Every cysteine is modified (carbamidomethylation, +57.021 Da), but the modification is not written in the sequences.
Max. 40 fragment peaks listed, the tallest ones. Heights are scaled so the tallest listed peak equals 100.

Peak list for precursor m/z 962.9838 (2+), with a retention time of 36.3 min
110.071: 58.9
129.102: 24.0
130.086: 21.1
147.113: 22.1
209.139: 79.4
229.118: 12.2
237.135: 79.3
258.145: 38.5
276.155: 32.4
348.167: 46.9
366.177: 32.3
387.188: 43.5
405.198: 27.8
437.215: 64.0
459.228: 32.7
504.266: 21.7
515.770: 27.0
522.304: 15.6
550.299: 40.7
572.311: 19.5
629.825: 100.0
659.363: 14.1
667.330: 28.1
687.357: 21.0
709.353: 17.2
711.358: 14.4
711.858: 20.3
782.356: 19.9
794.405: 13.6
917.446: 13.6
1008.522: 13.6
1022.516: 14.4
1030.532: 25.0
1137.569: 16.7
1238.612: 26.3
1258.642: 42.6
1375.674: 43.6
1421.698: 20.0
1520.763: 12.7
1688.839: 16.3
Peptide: HVEAIHTELIDYVEEK
ID confidence: 0.99
Modifications: none
Calculated monoisotopic mass: 1923.9578 Da
Error: -2.5 ppm
Order not fixed by the main ion series: H1-V2
Marked peaks:
| m/z | ion |
|---|---|
| 629.825 | b11++ |
| 209.139 | a2 |
| 237.135 | b2 |
| 437.215 | b4 |
| 110.071 | imm H |
| 348.167 | b3-H2O |
| 1375.674 | y11 |
| 387.188 | y3-H2O |
| 1258.642 | b11 |
| 550.299 | b5 |
| 258.145 | y2-H2O |
| 459.228 | b8++ |
| 276.155 | y2 |
| 366.177 | b3 |
| 667.330 | y5 |
| 405.198 | y3 |
| 515.770 | b9++ |
| 1238.612 | y10 |
| 1030.532 | b9 |
| 129.102 | y1-H2O |
| 147.113 | y1 |
| 504.266 | y4 |
| 130.086 | y1-NH3 |
| 687.357 | b6 |
| 711.858 | b12++ 13C |
| 1421.698 | b12 |
| 782.356 | y6 |
| 572.311 | b10++ |
| 1137.569 | y9 |
| 1688.839 | y14 |
| 522.304 | a5 |
| 711.358 | b12++ |
| 659.363 | a6 |
| 917.446 | b8 |
| 1008.522 | y8 |
| 1520.763 | b13 |
| 229.118 | int. VE |

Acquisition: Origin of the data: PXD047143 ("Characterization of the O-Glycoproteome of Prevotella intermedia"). The biological material was derived from Prevotella intermedia ATCC 25611 = DSM 20706. Proteins were proteolysed with trypsin. The data come from Orbitrap Fusion Lumos.